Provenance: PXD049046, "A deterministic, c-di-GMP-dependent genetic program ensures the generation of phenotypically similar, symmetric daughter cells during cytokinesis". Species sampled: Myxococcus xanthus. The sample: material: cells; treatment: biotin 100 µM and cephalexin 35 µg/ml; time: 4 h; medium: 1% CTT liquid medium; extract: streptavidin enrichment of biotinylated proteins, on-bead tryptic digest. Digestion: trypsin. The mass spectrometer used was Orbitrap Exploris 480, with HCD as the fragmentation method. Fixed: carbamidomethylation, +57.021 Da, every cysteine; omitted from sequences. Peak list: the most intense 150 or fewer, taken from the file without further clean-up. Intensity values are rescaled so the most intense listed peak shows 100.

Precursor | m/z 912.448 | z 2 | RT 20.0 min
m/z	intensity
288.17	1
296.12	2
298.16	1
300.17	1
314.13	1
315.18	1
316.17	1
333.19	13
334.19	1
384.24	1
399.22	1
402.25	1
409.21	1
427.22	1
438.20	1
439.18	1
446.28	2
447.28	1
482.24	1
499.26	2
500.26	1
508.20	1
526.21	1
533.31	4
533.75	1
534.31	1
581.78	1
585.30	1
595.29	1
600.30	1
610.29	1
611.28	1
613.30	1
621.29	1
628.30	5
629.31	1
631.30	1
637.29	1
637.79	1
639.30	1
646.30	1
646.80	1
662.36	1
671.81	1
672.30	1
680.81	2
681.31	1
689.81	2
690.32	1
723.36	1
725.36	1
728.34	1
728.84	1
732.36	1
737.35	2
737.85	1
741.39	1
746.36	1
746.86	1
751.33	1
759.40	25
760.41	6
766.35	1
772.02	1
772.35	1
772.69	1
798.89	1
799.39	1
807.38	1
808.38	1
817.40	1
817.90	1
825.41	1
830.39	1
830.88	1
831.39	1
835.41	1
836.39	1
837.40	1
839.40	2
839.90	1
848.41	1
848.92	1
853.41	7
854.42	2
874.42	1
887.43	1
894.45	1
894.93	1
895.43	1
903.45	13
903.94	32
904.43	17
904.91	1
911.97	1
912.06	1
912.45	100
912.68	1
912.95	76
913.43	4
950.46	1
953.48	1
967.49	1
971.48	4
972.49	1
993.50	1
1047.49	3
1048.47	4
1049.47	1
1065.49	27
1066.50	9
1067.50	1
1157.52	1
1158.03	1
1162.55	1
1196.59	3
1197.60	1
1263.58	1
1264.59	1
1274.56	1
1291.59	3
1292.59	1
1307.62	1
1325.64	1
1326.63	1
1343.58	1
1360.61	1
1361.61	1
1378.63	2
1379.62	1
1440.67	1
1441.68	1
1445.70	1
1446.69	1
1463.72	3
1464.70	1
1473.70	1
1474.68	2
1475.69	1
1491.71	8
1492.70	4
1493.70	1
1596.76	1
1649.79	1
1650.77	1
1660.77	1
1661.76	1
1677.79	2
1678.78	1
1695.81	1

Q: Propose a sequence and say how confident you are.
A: QVRDEPQPDPESIWK
Probability: 0.99

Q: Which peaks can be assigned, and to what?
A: y2 = 333.19, y3 = 446.28, y4 = 533.31, y5 = 662.36, y6 = 759.40, y7 = 874.42, y8 = 971.48, y10 = 1196.59, y11 = 1325.64, y12 = 1440.67, y13 = 1596.76, y13++ = 798.89, y14++ = 848.41, b3 = 384.24, b4 = 499.26, b5 = 628.30, b6 = 725.36, b7 = 853.41, b7++ = 427.22, b8 = 950.46, b9 = 1065.49, b10 = 1162.55, b10++ = 581.78, b11 = 1291.59, b11++ = 646.30, b12 = 1378.63, b12++ = 689.81, b13 = 1491.71, b13++ = 746.36, b14 = 1677.79, b14++ = 839.40, y2-H2O = 315.18, y2-NH3 = 316.17, y6-H2O = 741.39, y8-H2O = 953.48, y11-H2O = 1307.62, b4-NH3 = 482.24, b5-H2O = 610.29, b5-NH3 = 611.28, b7-H2O = 835.41, b7-NH3 = 836.39, b9-H2O = 1047.49, b9-NH3 = 1048.47, b11-NH3 = 1274.56, b11-H2O++ = 637.29, b11-NH3++ = 637.79, b12-H2O = 1360.61, b12-H2O++ = 680.81, b13-H2O = 1473.70, b13-NH3 = 1474.68, b13-H2O++ = 737.35, b14-NH3 = 1660.77, b14-H2O++ = 830.39, b14-NH3++ = 830.88, a13 = 1463.72, a14 = 1649.79, precursor-H2O++ = 903.45, precursor-NH3++ = 903.94, precursor++ = 912.45, PES-H2O internal = 296.12, IW internal = 300.17, PES internal = 314.13, PQPD internal = 438.20, PDPE internal = 439.18, PESIW internal = 613.30, PDPESI internal = 639.30, y2 isotope = 334.19, y3 isotope = 447.28, b4 isotope = 500.26, y4 isotope = 534.31, b5 isotope = 629.31, b11++ isotope = 646.80, b12-H2O++ isotope = 681.31, b12++ isotope = 690.32, b13-H2O++ isotope = 737.85, b13++ isotope = 746.86, y6 isotope = 760.41, y13++ isotope = 799.39, b14-NH3++ isotope = 831.39, b7-NH3 isotope = 837.40, b14++ isotope = 839.90, y14++ isotope = 848.92, b7 isotope = 854.42, precursor-NH3++ isotope = 904.43, precursor++ isotope = 912.95, y8 isotope = 972.49, b9-NH3 isotope = 1049.47, b9 isotope = 1066.50, b9 2nd isotope = 1067.50, y10 isotope = 1197.60, b11 isotope = 1292.59, y11 isotope = 1326.63, b12-H2O isotope = 1361.61, b12 isotope = 1379.62, y12 isotope = 1441.68, b13-NH3 isotope = 1475.69, b13 isotope = 1492.70, b13 2nd isotope = 1493.70, b14-NH3 isotope = 1661.76

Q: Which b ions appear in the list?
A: b3, b4, b5, b6, b7, b8, b9, b10, b11, b12, b13 and b14.

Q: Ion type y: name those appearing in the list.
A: y2, y3, y4, y5, y6, y7, y8, y10, y11, y12, y13 and y14.

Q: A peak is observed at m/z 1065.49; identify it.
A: That peak, m/z 1065.49, is b9: the first 9 residues (QVRDEPQPD), charge 1+.